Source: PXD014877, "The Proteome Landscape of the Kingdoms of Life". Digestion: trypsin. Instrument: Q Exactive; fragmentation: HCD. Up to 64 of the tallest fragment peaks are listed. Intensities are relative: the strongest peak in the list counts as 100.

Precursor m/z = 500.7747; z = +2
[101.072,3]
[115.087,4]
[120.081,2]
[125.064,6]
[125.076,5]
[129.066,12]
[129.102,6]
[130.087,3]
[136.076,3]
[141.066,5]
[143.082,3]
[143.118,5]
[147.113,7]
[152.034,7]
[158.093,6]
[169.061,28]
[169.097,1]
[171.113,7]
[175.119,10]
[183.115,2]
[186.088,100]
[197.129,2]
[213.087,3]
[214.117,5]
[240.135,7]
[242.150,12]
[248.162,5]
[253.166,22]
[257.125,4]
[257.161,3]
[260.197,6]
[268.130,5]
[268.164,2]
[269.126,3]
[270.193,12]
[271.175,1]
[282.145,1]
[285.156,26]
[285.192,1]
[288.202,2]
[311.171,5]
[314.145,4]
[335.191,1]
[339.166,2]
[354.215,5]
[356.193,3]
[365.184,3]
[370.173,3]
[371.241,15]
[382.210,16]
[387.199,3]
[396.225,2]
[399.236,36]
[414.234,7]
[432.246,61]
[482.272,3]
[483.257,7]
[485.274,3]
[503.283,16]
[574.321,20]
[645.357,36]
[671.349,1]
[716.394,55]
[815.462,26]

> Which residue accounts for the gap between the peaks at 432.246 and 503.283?
Delta = 71.037; match: alanine (A) (residue mass 71.037).

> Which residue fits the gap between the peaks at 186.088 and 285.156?
Observed difference: 99.068. Matching residue: valine (V). Residue mass: 99.068.

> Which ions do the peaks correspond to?
immonium Q = 101.07, internal AA-CO = 115.09, y_1-H2O = 129.10, y_1-NH3 = 130.09, internal AA = 143.08, internal VA-CO = 143.12, y_1 = 147.11, a_2 = 158.09, b_2-NH3 = 169.06, internal AP = 169.10, internal VA = 171.11, b_2 = 186.09, internal AAA = 214.12, internal AAP = 240.14, internal VAA = 242.15, y_2 = 248.16, a_3 = 257.16, b_3-NH3 = 268.13, b_3 = 285.16, internal AAAP = 311.17, y_3 = 335.19, b_4-NH3 = 339.17, b_4 = 356.19, y_4-H2O = 414.23, y_4 = 432.25, y_5-H2O = 485.27, y_5 = 503.28, y_6 = 574.32, y_7 = 645.36, y_8 = 716.39, y_9 = 815.46

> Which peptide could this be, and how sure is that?
GQVAAAAPSTK
Chance of being right: 99%

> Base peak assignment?
mz=186.088; ion=b_2; description=the first 2 residues (GQ), charge 1+